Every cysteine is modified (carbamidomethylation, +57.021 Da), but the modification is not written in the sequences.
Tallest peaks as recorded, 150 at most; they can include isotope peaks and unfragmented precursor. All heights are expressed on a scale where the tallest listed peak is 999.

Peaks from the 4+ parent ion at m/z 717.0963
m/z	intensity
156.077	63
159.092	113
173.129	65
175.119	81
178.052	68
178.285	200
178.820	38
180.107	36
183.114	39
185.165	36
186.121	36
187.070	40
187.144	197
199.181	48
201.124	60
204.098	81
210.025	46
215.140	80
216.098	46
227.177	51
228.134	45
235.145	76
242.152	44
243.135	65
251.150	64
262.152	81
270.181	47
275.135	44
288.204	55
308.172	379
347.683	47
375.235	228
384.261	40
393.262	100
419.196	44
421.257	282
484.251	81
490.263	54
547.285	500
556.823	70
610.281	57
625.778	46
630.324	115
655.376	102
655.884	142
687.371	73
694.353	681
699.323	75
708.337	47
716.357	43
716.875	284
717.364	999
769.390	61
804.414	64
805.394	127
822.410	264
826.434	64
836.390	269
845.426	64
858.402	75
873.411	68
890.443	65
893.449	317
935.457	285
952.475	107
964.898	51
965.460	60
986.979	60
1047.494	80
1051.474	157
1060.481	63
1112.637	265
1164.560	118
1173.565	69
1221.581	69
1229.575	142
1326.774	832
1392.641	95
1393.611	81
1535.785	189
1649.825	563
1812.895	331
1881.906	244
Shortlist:
- LGHLPSTLSESHIYNYCAQFGDISR	high, 99%
Chemical formula: C126H189N35O40S; Calculated monoisotopic mass: 2864.3552 Da; Species: Mus musculus; Neutral mass: 2864.356 Da; Residues the ladder does not order: L1-H3, P5-H12, I13-Y14
Ion assignments: y6 = 694.353 | b15 = 1649.825 | y5 = 547.285 | b3 = 308.172 | b16 = 1812.895 | y8 = 893.449 | b4 = 421.257 | y7 = 822.410 | y3 = 375.235 | internal TL-28 = 187.144 | b14 = 1535.785 | b12^2+ = 630.324 | a4 = 393.262 | y2 = 262.152 | y1 = 175.119 | internal TL = 215.140 | internal LS-28 = 173.129 | internal HL = 251.150 | internal LS = 201.124 | y4 = 490.263 | y6^2+ = 347.683 | internal LS-18 = 183.114

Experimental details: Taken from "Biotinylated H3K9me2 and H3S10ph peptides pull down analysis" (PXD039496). Organism(s): Mus musculus. Recorded for this sample: strain: EGFP-SSC cell line; material: spermatogonial stem cell lysate; treatment: H3S10ph peptide bait; time: 48 h differentiation co-culture; extract: biotin-streptavidin peptide pull-down, on-bead digest. Digestion was done with trypsin. The data come from Orbitrap Fusion Lumos. The software merged each recognised isotope cluster into one peak at charge 1.